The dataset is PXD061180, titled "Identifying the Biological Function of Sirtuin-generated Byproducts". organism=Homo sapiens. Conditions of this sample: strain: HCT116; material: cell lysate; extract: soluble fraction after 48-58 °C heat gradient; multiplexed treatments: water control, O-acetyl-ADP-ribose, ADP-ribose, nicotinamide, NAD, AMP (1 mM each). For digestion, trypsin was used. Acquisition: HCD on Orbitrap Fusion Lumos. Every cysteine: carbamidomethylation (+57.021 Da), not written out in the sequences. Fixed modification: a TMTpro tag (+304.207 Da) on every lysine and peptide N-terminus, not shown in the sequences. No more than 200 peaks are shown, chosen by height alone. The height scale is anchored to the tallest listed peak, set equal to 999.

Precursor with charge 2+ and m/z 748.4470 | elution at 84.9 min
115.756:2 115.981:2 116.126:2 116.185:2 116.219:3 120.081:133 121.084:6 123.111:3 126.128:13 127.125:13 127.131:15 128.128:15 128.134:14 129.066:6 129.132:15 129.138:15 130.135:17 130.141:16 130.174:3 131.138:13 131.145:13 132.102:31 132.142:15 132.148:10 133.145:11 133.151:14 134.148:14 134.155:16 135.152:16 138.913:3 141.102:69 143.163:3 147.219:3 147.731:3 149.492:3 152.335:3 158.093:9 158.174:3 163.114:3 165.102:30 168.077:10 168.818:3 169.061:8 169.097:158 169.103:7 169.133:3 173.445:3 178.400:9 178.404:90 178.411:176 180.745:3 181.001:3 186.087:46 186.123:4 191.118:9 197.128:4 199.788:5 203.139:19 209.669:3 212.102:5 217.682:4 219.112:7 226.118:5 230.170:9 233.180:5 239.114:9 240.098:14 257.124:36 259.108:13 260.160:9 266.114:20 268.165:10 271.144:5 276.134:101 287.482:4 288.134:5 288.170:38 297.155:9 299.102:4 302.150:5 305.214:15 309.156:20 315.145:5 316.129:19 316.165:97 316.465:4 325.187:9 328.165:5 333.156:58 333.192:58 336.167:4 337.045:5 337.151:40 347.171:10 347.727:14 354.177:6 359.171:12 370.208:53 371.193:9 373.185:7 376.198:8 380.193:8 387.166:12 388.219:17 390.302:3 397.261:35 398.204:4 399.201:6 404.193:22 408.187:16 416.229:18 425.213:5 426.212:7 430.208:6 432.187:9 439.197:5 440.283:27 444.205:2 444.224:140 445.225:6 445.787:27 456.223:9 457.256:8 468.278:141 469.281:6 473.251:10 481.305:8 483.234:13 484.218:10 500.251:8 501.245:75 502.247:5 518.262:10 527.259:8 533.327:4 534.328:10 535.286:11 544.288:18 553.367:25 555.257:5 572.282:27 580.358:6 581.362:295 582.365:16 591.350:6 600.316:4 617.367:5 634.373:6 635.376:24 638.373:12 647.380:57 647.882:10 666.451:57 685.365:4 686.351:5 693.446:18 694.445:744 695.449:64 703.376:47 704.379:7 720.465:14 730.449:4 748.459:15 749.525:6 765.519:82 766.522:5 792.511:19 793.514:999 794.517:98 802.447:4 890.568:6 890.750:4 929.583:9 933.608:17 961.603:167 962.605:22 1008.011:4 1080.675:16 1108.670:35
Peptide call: YLLVPAFQGAL
ID confidence: 0.99
Mods: only the fixed ones
Molecular formula: C67[13C]7H115N13[15N]2O17
Error: +1.6 ppm
Share of listed intensity explained: 77%
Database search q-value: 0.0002
Protein's organism: Homo sapiens
Assigned peaks: y2 = 203.139, y3 = 260.160, y4 = 388.219, y5 = 535.286, y7 = 703.376, y8 = 802.447, b1 = 468.278, b2 = 581.362, b3 = 694.445, b4 = 793.514, b5 = 890.568, b6 = 961.603, b7 = 1108.670, y4-H2O = 370.208, y4-NH3 = 371.193, y5-NH3 = 518.262, y7-NH3 = 686.351, a1 = 440.283, a2 = 553.367, a3 = 666.451, a4 = 765.519, a6 = 933.608, a7 = 1080.675, int. GA = 129.066, int. PA-CO = 141.102, int. QG-CO = 158.093, int. PA = 169.097, int. VP-CO = 169.133, int. QG = 186.087, int. AF-CO = 191.118, int. VP = 197.128, int. AF = 219.112, int. QGA = 257.124, int. VPA = 268.165, int. FQ = 276.134, int. PAF = 316.165, int. FQG = 333.156, int. AFQ = 347.171, int. AFQG = 404.193, int. PAFQ = 444.224, int. PAFQG = 501.245, int. PAFQGA = 572.282, immonium F = 120.081, cleaved tag = 305.214, reporter ion = 126.128, reporter ion = 127.125, reporter ion = 127.131, reporter ion = 128.128, reporter ion = 128.134, reporter ion = 129.132, reporter ion = 129.138, reporter ion = 130.135, reporter ion = 130.141, reporter ion = 131.138, reporter ion = 131.145, reporter ion = 132.142, reporter ion = 132.148, reporter ion = 133.145, reporter ion = 133.151, reporter ion = 134.148, reporter ion = 134.155, reporter ion = 135.152, immonium F M+1 = 121.084, int. PAFQ M+1 = 445.225, b1 M+1 = 469.281, int. PAFQG M+1 = 502.247, b2 M+1 = 582.365, b3 M+1 = 695.449, y7 M+1 = 704.379, a4 M+1 = 766.522, b4 M+1 = 794.517, b6 M+1 = 962.605